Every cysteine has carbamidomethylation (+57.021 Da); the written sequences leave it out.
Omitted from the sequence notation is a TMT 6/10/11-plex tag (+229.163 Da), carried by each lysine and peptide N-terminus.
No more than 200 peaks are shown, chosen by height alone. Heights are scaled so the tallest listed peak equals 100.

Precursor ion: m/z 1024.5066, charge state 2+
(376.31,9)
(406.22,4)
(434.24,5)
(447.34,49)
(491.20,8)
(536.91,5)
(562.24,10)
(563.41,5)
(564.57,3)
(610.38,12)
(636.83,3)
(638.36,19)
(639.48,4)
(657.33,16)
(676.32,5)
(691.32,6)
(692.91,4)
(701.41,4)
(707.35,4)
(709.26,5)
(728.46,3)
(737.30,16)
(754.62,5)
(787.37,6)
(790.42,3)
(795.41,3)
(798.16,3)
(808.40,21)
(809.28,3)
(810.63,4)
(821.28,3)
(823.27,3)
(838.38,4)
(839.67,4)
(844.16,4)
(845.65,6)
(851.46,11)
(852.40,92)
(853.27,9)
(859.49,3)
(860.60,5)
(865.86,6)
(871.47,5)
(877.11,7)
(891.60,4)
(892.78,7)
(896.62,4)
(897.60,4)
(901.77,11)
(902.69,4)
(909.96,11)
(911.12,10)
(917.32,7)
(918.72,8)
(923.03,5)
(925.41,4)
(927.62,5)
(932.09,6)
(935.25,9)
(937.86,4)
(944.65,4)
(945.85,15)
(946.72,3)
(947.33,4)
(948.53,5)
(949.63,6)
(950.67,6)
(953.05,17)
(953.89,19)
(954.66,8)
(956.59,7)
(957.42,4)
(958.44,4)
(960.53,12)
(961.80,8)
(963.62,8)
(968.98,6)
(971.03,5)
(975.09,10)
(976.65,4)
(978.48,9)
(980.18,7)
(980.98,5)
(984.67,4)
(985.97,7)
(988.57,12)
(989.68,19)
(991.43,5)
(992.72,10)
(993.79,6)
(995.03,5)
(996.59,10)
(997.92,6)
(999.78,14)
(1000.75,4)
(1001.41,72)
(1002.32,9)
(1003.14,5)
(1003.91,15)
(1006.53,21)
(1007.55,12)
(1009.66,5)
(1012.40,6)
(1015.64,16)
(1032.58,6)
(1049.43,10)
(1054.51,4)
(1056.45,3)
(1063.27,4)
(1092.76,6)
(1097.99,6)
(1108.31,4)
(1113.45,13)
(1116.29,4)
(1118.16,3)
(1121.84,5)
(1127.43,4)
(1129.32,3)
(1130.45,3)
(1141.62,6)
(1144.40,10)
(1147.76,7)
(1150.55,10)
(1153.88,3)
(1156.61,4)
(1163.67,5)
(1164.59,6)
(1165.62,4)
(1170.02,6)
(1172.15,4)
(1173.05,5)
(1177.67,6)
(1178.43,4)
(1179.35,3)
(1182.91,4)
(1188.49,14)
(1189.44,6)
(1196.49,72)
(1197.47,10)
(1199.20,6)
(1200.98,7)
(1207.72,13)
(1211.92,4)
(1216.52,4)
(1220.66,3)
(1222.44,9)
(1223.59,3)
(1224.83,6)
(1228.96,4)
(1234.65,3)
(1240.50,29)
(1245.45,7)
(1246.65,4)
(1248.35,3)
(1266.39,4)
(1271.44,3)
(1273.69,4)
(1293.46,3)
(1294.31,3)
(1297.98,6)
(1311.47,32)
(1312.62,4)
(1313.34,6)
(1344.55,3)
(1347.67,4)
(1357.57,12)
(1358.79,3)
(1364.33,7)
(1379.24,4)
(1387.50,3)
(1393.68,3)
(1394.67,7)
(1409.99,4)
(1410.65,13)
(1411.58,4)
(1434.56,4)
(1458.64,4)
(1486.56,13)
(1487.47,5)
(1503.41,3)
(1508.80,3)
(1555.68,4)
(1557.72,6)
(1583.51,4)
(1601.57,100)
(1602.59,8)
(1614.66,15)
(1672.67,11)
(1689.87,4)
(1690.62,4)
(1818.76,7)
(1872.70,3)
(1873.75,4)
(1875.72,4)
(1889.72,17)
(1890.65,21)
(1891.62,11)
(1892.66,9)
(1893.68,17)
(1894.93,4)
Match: GFGFVDFNS[Formyl]EEDAK
Confidence in the match: 85%
Mods: formylation on S9; Chemical formula: C87[13C]8H136N18[15N]2O30; Share of listed intensity explained: 35%; Bonds covered: 11 of 13; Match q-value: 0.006; Protein match: Nucleolin (NCL, P19338); Neutral mass: 2046.999 Da
What each peak is:
376.31 → y1
406.22 → a2
434.24 → b2
447.34 → y2
491.20 → b3
562.24 → y3
563.41 → y3 isotope
610.38 → a4
638.36 → b4
639.48 → b4 isotope
691.32 → y4
737.30 → b5
852.40 → b6
853.27 → b6 isotope
935.25 → y6
1015.64 → prec-H2O++
1049.43 → y7
1113.45 → b8
1196.49 → y8
1197.47 → y8 isotope
1311.47 → y9
1312.62 → y9 isotope
1357.57 → b10
1410.65 → y10
1411.58 → y10 isotope
1486.56 → b11
1487.47 → b11 isotope
1557.72 → y11
1601.57 → b12
1602.59 → b12 isotope
1614.66 → y12
1672.67 → b13

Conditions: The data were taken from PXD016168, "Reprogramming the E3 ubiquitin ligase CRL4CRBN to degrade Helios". Sample species: Homo sapiens. Conditions of this sample: run type: fraction series; strain: Jurkat; material: cells; health: T-cell acute lymphoblastic leukemia cell line; time: 4 hours; tmt channels: vehicle (DMSO) x3, ALV1 1 µM, ALV2 1 µM; fraction: 6. Digestion protease: trypsin. Precursors were fragmented using CID; instrument: Orbitrap Fusion Lumos. Expect fragment mass errors of up to 0.5 m/z.